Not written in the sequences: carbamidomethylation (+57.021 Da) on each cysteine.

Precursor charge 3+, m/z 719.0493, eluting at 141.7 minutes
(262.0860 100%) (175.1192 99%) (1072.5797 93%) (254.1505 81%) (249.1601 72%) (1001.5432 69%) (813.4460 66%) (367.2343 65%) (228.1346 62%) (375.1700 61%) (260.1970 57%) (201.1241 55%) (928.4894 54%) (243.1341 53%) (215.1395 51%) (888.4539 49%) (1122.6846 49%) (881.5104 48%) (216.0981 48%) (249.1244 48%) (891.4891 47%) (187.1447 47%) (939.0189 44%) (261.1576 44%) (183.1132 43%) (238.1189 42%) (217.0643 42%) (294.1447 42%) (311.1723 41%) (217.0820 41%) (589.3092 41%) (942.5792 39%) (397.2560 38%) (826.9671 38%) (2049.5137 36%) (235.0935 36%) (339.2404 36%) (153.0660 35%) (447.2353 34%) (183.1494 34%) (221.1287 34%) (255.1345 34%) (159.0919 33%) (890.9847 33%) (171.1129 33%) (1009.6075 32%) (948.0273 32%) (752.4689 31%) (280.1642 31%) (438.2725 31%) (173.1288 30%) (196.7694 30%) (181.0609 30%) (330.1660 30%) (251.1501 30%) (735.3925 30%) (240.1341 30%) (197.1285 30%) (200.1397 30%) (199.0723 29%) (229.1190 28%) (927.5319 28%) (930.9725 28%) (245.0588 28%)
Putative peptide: M[Oxidation]NLESEIEALKEELIHLK 90%
Error: +0.9 ppm
Bonds covered: 8 of 17
From protein: Keratin 18a, tandem duplicate 1 (LOC127377292, A0A8P4KAR8)
Position in protein: 203-220
What each peak is:
(262.0860 100%)[b2] (175.1192 99%)[none] (1072.5797 93%)[none] (254.1505 81%)[none] (249.1601 72%)[none] (1001.5432 69%)[none] (813.4460 66%)[none] (367.2343 65%)[none] (228.1346 62%)[none] (375.1700 61%)[b3] (260.1970 57%)[y2] (201.1241 55%)[none] (928.4894 54%)[none] (243.1341 53%)[none] (215.1395 51%)[none] (888.4539 49%)[none] (1122.6846 49%)[y9] (881.5104 48%)[y7] (216.0981 48%)[none] (249.1244 48%)[none] (891.4891 47%)[y15^2 iso1] (187.1447 47%)[none] (939.0189 44%)[y16-17^2] (261.1576 44%)[none] (183.1132 43%)[none] (238.1189 42%)[none] (217.0643 42%)[none] (294.1447 42%)[none] (311.1723 41%)[b3-64] (217.0820 41%)[none] (589.3092 41%)[none] (942.5792 39%)[none] (397.2560 38%)[y3] (826.9671 38%)[none] (2049.5137 36%)[none] (235.0935 36%)[none] (339.2404 36%)[none] (153.0660 35%)[none] (447.2353 34%)[none] (183.1494 34%)[none] (221.1287 34%)[none] (255.1345 34%)[none] (159.0919 33%)[none] (890.9847 33%)[y15^2] (171.1129 33%)[none] (1009.6075 32%)[y8] (948.0273 32%)[none] (752.4689 31%)[y6] (280.1642 31%)[none] (438.2725 31%)[none] (173.1288 30%)[none] (196.7694 30%)[none] (181.0609 30%)[none] (330.1660 30%)[none] (251.1501 30%)[none] (735.3925 30%)[none] (240.1341 30%)[none] (197.1285 30%)[none] (200.1397 30%)[none] (199.0723 29%)[none] (229.1190 28%)[none] (927.5319 28%)[none] (930.9725 28%)[none] (245.0588 28%)[b2-17]

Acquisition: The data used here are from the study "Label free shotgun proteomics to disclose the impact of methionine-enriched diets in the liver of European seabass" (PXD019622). The sample under study is from Dicentrarchus labrax. Sample details: material: liver; time: 85 days of feeding. Protein digestion was performed with trypsin. The instrument used was Q Exactive.